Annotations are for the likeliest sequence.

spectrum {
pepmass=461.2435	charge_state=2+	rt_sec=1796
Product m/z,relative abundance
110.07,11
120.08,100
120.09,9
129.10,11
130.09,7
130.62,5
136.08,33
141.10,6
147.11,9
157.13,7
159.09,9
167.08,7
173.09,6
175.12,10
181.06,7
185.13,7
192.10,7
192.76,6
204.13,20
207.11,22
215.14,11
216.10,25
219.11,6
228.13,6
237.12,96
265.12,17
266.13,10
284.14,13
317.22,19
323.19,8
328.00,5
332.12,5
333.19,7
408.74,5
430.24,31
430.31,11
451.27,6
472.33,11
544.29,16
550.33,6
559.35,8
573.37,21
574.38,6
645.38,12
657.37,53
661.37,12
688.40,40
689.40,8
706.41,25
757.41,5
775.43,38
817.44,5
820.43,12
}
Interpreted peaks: y1 147.11, y2 333.19, y3 430.24, y4 544.29, y5 657.37, y6 820.43, b2 265.12, y1-H2O 129.10, y1-NH3 130.09, a2 237.12, imm(Y) 136.08, imm(W) 159.09
Putative IDs:
1. TYLNPWK - 0.99
Modified residues: none
Calculated mass: 920.4756 Da
Precursor mass error: -3.4 ppm
Cleavages seen: 6 of 6
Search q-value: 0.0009

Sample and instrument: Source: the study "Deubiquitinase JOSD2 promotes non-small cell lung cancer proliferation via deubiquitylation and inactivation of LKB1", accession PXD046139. The specimen is from Homo sapiens. Digestion of the proteins employed trypsin. Mass spectrometer: Q Exactive Plus. Fragmentation method: HCD.